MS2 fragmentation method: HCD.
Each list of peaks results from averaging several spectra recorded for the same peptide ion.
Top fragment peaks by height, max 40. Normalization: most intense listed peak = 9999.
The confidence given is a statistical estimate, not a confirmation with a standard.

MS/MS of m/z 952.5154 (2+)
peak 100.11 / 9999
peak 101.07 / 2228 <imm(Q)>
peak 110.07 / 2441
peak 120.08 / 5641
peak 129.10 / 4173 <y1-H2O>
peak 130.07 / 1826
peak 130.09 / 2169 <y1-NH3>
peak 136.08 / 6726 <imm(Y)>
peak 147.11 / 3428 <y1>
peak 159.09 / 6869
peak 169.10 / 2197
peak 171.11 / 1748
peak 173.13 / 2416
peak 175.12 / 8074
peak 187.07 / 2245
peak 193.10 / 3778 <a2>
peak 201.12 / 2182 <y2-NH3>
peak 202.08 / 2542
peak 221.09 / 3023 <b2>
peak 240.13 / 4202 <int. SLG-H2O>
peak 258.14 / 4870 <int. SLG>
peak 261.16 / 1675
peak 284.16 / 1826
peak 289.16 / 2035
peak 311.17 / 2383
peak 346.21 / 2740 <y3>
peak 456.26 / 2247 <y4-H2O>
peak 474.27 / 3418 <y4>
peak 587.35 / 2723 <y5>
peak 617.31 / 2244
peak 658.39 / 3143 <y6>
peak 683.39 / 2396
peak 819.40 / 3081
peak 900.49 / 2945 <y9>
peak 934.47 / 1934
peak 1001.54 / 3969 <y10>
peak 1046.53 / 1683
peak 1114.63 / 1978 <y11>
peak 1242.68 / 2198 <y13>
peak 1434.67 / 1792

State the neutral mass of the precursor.
In daltons, 1903.016, from (m/z − 1.00728) × 2.

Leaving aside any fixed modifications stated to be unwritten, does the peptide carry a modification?
Yes - methylation on I3.

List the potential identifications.
1. GYI(+14.02)NSLGALTGGQALQQAK | 99%